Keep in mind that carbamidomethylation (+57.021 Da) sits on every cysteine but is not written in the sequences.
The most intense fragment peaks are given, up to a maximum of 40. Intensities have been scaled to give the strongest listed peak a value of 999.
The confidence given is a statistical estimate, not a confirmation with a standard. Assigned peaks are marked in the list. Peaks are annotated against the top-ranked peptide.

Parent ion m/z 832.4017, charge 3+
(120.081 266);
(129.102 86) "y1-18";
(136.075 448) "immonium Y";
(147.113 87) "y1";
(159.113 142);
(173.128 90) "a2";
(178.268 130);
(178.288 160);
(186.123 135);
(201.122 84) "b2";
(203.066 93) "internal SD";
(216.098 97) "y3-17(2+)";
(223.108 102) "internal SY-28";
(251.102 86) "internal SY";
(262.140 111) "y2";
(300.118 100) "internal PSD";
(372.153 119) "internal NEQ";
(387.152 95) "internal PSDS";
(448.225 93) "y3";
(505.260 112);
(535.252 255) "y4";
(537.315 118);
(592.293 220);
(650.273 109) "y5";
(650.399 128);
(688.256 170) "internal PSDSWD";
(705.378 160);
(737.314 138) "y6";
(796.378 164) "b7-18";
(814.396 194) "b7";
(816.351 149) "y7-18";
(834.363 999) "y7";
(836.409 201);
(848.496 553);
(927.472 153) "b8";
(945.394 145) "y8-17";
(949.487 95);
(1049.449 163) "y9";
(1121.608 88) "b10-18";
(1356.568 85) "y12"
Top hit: ISIENEQLVIGSYSQPSDSWDK
ID confidence: 99%
Modified residues: none
Chemical formula: C109H167N27O40
Calculated monoisotopic mass: 2494.1864 Da
Precursor error: -1.2 ppm
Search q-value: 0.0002
Source protein: Twinfilin-1 (TWF1, Q12792)
Protein's organism: Homo sapiens
Order not shown by the fragments: I1-S2, I3-Q7, V9-I10, G11-Y13, S14-Q15

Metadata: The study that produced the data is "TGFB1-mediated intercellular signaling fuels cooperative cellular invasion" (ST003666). Source species: Homo sapiens. The study asks how leader and follower cell subpopulations, isolated from a collectively invading cancer cell population by image-guided selection (SaGA), communicate during cooperative invasion. Conditioned media from the two subpopulations were compared by label-free proteomics to define differences in their secreted proteins. The sample: material: conditioned medium; strain: leader subpopulation. Cleaved with trypsin. The mass spectrometer used was Thermo Orbitrap Fusion Lumos Tribrid, with HCD as the fragmentation method.